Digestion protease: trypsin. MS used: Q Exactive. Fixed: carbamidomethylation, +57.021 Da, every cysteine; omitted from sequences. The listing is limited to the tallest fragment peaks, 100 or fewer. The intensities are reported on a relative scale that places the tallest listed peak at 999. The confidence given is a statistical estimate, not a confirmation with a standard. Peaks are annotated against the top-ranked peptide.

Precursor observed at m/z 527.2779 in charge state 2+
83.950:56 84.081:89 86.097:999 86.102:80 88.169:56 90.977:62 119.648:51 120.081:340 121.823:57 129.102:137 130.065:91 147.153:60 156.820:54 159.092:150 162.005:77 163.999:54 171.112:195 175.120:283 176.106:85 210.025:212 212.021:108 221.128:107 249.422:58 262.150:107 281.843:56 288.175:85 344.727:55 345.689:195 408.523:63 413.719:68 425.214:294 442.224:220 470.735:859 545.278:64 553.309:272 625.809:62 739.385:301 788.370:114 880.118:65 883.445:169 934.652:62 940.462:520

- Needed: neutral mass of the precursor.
  1052.541 Da, i.e. (m/z − 1.00728) × 2.

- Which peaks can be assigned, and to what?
  y(1) at 175.120 | y(2) at 262.150 | y(3) at 425.214 | y(4) at 553.309 | y(5) at 739.385 | y(7) at 883.445 | y(7)^2+ at 442.224 | y(8) at 940.462 | y(8)^2+ at 470.735 | b(2) at 171.112 | Imm-K-NH3 at 84.081 | Imm-L/I at 86.097 | Imm-W at 159.092

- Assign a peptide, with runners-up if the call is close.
  1. IGGSWKYSR: confident

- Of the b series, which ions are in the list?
  b2.

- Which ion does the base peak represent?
  The signal at m/z 86.097 is annotated Imm-L/I: the immonium ion of leucine or isoleucine.